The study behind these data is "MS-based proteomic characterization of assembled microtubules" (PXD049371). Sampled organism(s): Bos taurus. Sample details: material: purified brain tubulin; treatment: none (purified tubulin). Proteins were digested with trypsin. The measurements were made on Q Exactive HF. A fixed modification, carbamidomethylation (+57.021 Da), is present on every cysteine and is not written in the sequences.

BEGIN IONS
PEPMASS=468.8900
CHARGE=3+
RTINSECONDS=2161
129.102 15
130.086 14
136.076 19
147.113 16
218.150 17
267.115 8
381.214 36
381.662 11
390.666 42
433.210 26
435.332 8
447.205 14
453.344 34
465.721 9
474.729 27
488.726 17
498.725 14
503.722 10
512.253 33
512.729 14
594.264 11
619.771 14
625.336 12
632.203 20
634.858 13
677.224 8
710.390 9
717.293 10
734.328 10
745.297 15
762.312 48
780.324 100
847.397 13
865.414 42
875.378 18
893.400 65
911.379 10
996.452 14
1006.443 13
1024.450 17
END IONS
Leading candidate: LDHKFDLMYAK with an aluminium ion in place of three protons (+23.958 Da) (unlocalised)
P(correct): 90%
Precursor neutral mass: 1403.648 Da
Marked peaks:
129.102	y1-H2O
130.086	y1-NH3
136.076	imm(Y)
147.113	y1
218.150	y2
381.214	y3
381.662	b6-H2O++
390.666	b6++
447.205	b7++
503.722	b8-H2O++
512.253	y4
512.729	b8++
594.264	b9++
625.336	y5
762.312	b6-H2O
780.324	b6
865.414	a7
893.400	b7
996.452	a8
1006.443	b8-H2O
1024.450	b8